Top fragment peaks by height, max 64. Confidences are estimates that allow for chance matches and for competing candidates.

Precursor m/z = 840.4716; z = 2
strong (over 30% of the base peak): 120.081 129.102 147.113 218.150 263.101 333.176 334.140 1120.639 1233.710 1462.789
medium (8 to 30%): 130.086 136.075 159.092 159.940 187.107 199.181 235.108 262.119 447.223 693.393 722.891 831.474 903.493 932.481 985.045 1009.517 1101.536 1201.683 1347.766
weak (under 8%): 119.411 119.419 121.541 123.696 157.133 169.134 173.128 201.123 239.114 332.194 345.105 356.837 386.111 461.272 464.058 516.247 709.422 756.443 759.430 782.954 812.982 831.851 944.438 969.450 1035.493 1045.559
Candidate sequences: unidentified

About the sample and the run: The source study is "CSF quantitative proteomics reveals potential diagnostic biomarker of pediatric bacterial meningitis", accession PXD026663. The sample derives from Homo sapiens. The sample: material: cerebrospinal fluid. Proteins were cut into peptides with trypsin. The measurements were made on Q Exactive. These are deconvoluted peaks, so an ion of higher charge, the precursor included, can appear at its 1+ m/z.